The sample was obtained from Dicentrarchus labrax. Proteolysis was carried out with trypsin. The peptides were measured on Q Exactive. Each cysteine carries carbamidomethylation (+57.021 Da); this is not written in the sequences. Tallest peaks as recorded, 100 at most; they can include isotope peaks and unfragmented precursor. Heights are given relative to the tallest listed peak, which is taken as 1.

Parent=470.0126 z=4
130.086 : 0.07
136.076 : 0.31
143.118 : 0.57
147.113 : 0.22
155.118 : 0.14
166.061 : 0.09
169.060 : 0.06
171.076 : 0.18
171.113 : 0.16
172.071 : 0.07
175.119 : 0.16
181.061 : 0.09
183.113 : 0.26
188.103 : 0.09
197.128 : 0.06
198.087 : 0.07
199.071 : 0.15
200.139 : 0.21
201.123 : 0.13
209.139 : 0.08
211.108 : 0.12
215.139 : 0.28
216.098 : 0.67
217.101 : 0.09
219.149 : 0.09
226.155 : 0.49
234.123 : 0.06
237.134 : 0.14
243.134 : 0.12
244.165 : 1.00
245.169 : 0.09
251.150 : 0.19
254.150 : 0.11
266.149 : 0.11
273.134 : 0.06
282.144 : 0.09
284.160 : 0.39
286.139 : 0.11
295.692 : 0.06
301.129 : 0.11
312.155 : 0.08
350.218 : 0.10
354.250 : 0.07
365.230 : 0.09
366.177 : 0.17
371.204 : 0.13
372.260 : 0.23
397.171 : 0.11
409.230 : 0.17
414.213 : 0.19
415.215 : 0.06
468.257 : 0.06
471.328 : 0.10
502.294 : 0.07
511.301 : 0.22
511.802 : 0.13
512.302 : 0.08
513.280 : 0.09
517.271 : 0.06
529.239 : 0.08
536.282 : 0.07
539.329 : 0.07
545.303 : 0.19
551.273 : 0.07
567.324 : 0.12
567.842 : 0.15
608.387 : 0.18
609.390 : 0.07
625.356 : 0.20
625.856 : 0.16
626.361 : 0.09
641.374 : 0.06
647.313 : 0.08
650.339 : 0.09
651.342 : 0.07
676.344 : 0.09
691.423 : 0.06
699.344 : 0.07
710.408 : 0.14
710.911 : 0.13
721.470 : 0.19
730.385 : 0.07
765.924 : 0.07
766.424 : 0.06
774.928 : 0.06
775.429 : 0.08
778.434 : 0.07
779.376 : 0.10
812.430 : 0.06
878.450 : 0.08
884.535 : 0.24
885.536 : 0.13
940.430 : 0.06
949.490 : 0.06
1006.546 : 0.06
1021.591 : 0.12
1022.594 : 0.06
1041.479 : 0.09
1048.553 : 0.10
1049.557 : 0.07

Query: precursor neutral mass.
Result 1876.021 Da; calc: (m/z − 1.00728) × 4.

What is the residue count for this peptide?
A total of 16 residues.

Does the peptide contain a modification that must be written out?
Modifications to report: none.

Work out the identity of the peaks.
y1 (147.113), y2 (244.165), y3 (372.260), y5 (608.387), y6 (721.470), y7 (884.535), y8 (1021.591), y8++ (511.301), y9++ (567.842), y10++ (625.356), y12++ (710.408), y13++ (774.928), b2 (216.098), y1-NH3 (130.086), y2-H2O (226.155), y3-H2O (354.250), y13-H2O++ (765.924), b2-H2O (198.087), b2-NH3 (199.071), b3-NH3 (312.155), a2 (188.103), internal GID (286.139), internal LHV (350.218), internal HVK (365.230), internal DIH (366.177), internal IHY (414.213), internal YLHV (513.280), internal DIHY (529.239), internal HYLH (551.273), imm(Y) (136.076), b2 M+1 (217.101), y2 M+1 (245.169), internal IHY M+1 (415.215), y8++ M+1 (511.802), y8++ M+2 (512.302), y5 M+1 (609.390), y10++ M+1 (625.856), y10++ M+2 (626.361), y12++ M+1 (710.911), y13-H2O++ M+1 (766.424), y13++ M+1 (775.429), y7 M+1 (885.536), y8 M+1 (1022.594)

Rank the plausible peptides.
TNIEGIDIHYLHVKPK
Confidence: 0.99

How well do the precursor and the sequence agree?
The error is +0.3 ppm relative to the theoretical m/z of 470.0124.